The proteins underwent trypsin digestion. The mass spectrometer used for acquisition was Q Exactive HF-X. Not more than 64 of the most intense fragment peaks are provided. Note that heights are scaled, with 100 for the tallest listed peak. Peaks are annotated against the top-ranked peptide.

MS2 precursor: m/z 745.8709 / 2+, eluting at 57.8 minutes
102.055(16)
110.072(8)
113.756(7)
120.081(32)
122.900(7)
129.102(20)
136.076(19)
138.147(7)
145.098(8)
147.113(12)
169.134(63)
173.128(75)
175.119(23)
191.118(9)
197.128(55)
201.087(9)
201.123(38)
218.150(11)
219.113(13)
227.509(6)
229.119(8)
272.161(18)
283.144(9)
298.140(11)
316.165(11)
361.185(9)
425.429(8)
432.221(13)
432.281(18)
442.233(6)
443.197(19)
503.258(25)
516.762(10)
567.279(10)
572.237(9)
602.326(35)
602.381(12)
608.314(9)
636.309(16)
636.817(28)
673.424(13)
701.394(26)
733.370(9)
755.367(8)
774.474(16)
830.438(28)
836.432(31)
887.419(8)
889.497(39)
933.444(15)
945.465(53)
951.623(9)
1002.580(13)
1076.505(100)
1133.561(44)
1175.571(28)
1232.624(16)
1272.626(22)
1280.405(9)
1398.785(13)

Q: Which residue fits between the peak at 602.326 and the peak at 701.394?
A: Between the peaks lies a gap of 99.068, matching valine (V), for which the residue mass is 99.068.

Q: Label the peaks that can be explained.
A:
* 175.119 = y1 +R
* 361.185 = y3 +AD
* 432.221 = y4 +A
* 503.258 = y5 +A
* 602.326 = y6 +V
* 701.394 = y7 +V
* 830.438 = y8 +E
* 945.465 = y9 +D
* 1076.505 = y10 +M
* 1175.571 = y11 +V
* 1272.626 = y12 +P
* 636.817 = y12++
* 219.113 = b2 +FA
* 316.165 = b3 +P
* 191.118 = a2
* 443.197 = int PVMD
* 572.237 = int PVMDE
* 102.055 = imm E
* 120.081 = imm F

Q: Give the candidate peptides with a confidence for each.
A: FAPVMDEVVAAADR (0.99)
Likely interfering peptide: SIAEQGHLPAEVLDTAAVTIAK, 3+, precursor 745.41. Ions: y1 147.113, b2 201.123, y2 218.150, b3 272.161, y4 432.281, y7 673.424, y8 774.474, b8 836.432, y9 889.497, y10 1002.580, b11 1133.561, b12 1232.624, y14 1398.785